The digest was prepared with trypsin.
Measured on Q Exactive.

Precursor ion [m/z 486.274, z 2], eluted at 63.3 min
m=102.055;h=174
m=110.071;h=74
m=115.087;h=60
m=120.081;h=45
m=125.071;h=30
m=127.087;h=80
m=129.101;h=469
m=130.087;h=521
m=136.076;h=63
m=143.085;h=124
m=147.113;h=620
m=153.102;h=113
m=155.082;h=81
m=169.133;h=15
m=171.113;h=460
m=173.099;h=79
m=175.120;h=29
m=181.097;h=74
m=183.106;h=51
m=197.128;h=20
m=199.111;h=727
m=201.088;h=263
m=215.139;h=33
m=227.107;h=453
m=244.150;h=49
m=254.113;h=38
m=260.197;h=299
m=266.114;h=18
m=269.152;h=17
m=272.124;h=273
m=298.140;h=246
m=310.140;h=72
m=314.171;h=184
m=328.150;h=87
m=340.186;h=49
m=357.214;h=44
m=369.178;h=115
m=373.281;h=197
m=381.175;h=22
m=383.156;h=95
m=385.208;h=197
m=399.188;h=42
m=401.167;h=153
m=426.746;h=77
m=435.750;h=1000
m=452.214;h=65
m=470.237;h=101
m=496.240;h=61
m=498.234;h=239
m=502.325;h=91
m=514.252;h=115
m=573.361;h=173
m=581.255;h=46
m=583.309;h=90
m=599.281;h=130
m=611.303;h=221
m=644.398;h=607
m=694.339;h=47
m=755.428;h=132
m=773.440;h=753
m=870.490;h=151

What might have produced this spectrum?
TPEAAELLK [confident, 99%]

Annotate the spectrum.
- y1, 147.113
- y2, 260.197
- y3, 373.281
- y4, 502.325
- y5, 573.361
- y6, 644.398
- y7, 773.440
- y8, 870.490
- y8^2, 435.750
- b3, 328.150
- b4, 399.188
- y1-H2O, 129.101
- y1-NH3, 130.087
- y7-H2O, 755.428
- y8-H2O^2, 426.746
- b2-H2O, 181.097
- b3-H2O, 310.140
- b4-H2O, 381.175
- b5-H2O, 452.214
- b6-H2O, 581.255
- b7-H2O, 694.339
- a2, 171.113
- internal EA, 201.088
- internal EAA-H2O, 254.113
- internal EAA, 272.124
- internal PEA, 298.140
- internal AEL, 314.171
- internal PEAA, 369.178
- internal AAEL, 385.208
- internal EAAE, 401.167
- internal PEAAEL, 611.303
- immonium E, 102.055

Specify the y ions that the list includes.
y1, y2, y3, y4, y5, y6, y7 and y8.

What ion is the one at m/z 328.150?
The m/z 328.150 peak is b3, meaning the first 3 residues (TPE), charge 1+.

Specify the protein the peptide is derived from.
Thiol:disulfide interchange protein DsbA/DsbL (CNS02_08765, A0A5T1B3X7), residues 165 to 173; it is shared, with other genes numbering 19.

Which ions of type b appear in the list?
b3 and b4.